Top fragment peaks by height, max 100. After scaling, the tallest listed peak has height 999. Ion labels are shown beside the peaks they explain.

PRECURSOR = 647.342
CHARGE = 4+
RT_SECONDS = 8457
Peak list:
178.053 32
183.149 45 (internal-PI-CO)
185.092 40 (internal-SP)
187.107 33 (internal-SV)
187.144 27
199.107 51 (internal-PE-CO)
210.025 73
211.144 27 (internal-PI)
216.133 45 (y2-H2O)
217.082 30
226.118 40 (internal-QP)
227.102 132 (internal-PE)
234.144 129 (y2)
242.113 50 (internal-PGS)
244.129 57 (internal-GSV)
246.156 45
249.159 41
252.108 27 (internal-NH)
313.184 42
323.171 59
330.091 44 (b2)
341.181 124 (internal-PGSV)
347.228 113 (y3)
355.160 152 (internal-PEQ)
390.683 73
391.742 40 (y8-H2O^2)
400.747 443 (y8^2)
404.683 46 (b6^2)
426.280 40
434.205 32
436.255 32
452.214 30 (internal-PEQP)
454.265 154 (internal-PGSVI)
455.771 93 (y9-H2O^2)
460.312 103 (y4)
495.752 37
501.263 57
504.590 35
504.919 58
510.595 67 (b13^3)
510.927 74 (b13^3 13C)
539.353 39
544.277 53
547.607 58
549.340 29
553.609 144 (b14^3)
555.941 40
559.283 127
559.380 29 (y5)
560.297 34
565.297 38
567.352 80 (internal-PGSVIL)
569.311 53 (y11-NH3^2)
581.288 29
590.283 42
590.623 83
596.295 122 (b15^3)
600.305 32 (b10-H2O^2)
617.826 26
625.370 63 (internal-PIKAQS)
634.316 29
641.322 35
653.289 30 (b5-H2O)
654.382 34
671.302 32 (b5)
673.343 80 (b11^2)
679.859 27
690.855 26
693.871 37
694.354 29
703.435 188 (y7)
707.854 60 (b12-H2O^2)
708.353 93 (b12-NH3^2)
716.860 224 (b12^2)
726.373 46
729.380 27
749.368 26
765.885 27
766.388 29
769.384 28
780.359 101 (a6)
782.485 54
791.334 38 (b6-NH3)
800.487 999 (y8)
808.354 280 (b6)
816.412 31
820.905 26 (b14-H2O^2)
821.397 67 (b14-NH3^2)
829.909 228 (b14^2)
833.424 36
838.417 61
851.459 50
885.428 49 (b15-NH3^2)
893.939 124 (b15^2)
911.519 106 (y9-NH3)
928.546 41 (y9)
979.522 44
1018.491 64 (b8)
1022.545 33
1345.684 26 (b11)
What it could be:
- C[Pyro-carbamidomethyl]WVKNHPIKAQSPEQPGSVILSK: 0.75
- none of these: 0.25
Precursor neutral mass: 2585.339 Da

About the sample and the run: The enzyme used for digestion was trypsin. Spectra were acquired on Q Exactive.